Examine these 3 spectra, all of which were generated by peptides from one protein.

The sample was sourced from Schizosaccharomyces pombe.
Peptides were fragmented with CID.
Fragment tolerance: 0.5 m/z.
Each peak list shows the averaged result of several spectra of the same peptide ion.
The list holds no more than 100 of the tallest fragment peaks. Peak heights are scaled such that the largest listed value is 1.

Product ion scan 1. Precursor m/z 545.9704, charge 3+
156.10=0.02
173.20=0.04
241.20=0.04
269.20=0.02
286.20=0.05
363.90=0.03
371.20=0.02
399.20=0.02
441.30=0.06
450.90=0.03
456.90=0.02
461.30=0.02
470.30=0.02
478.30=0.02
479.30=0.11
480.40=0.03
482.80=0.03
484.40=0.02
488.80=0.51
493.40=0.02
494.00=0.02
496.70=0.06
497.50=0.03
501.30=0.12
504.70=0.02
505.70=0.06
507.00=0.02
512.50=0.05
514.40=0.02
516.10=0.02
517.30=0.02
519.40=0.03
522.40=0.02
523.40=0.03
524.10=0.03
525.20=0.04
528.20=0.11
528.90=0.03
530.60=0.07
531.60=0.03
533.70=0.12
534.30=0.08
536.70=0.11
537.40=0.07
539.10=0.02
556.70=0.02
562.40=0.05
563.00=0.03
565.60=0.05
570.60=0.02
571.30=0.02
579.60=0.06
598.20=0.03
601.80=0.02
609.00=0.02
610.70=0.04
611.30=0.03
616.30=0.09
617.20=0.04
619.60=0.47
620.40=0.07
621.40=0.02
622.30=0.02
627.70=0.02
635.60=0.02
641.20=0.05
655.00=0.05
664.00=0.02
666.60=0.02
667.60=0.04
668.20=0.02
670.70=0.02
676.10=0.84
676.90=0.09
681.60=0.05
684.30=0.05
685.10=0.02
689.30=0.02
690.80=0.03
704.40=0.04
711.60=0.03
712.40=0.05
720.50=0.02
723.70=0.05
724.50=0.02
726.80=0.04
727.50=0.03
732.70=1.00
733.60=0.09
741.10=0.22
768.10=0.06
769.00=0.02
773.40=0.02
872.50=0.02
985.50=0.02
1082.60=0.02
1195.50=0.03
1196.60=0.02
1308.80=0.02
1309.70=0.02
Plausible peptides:
#1 TAILNLEHQHPLIH [very strong]
Peaks accounted for: 173.20 b2, 286.20 b3, 399.20 b4, 441.30 y7++, 479.30 y4, 480.40 y4 iso1, 488.80 y12+++, 562.40 y9++, 616.30 y5, 617.20 y5 iso1, 619.60 y10++, 676.10 y11++, 732.70 y12++, 741.10 b13++, 768.10 y13++

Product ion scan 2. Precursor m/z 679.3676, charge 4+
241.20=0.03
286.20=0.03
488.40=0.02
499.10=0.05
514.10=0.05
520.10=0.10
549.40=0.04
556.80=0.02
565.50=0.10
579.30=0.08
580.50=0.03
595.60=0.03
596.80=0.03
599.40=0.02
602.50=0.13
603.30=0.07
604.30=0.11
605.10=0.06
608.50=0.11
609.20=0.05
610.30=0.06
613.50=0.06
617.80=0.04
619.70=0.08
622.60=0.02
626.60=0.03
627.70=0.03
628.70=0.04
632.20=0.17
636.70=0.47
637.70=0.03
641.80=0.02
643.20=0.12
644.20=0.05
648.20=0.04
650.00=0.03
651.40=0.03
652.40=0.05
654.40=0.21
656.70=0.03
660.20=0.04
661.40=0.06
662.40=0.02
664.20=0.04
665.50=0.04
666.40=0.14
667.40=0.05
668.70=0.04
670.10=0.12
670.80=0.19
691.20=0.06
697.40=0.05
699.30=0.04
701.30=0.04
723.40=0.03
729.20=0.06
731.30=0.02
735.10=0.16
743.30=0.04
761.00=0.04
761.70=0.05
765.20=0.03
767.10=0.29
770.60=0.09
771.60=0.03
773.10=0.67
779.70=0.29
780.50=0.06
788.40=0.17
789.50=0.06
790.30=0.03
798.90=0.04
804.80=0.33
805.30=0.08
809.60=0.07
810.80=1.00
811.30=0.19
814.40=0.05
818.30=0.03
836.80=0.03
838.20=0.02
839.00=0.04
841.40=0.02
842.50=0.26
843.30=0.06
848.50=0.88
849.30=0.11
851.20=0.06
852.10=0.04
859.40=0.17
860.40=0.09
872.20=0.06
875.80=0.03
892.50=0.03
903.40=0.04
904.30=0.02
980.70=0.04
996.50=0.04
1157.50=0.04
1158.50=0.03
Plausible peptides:
#1 TAILNLEHQHPLIHTHASVNALER [very strong]
Peaks accounted for: 520.10 y14+++, 602.50 y5 or y16-H2O+++, 608.50 y16+++ or b6-H2O, 619.70 b16+++, 643.20 b17+++, 654.40 y17+++, 701.30 y6, 735.10 y19+++, 773.10 y20+++, 779.70 y14++, 788.40 y7, 789.50 y7 iso1, 804.80 b22+++, 810.80 y21+++, 859.40 y8, 860.40 y8 iso1, 892.50 b8, 996.50 y9, 1157.50 b10

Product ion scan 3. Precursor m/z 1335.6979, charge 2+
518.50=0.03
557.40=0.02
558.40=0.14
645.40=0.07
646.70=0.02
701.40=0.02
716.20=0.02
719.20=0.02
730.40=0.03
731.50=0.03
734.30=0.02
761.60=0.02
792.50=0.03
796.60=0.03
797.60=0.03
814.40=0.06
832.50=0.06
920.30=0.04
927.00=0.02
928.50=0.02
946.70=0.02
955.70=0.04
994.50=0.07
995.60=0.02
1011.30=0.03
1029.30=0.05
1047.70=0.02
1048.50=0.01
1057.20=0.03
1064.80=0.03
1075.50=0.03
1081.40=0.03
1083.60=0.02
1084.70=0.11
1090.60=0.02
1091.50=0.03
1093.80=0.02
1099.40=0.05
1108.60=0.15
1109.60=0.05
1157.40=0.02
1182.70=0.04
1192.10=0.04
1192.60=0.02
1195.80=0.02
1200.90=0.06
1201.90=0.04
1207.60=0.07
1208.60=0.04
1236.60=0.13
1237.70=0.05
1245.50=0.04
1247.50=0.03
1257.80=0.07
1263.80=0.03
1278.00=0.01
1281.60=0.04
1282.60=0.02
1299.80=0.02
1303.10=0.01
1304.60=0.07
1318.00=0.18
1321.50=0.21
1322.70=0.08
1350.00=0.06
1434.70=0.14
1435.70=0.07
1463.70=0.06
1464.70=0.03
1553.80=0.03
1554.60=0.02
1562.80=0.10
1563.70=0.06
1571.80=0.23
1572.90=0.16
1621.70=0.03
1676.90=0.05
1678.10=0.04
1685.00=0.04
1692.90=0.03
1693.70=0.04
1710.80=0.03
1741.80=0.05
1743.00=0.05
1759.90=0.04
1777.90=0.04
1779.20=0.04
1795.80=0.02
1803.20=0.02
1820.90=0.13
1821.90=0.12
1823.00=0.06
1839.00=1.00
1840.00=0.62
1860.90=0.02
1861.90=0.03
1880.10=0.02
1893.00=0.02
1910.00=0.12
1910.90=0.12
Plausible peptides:
#1 VGLSEQFAPGLHLNVNTTFSPATAAK [very strong]
Peaks accounted for: 558.40 y6, 645.40 y7, 792.50 y8, 814.40 b8-H2O, 832.50 b8, 994.50 y10, 995.60 y10 iso1, 1091.50 y11-NH3, 1108.60 y11, 1109.60 y11 iso1, 1207.60 y12, 1236.60 b12, 1237.70 b12 iso1, 1304.60 y13-NH3, 1321.50 y13, 1322.70 y13 iso1, 1434.70 y14, 1435.70 y14 iso1, 1463.70 b14, 1464.70 b14 iso1, 1553.80 y15-H2O, 1562.80 b15, 1563.70 b15 iso1, 1571.80 y15, 1572.90 y15 iso1, 1676.90 b16, 1678.10 b16 iso1, 1685.00 y16, 1759.90 b17-H2O, 1777.90 b17, 1820.90 y18-H2O, 1839.00 y18, 1840.00 y18 iso1, 1860.90 b18-H2O, 1893.00 y19-NH3, 1910.00 y19, 1910.90 y19 iso1

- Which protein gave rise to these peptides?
  Non-selective voltage-gated ion channel (por1, Q9P544).

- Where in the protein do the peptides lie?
  VGLSEQFAPGLHLNVNTTFSPATAAK (83-108), TAILNLEHQHPLIH (109-122), TAILNLEHQHPLIHTHASVNALER (109-132).

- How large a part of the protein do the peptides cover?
  They account for 50 of the protein's 282 residues (18%).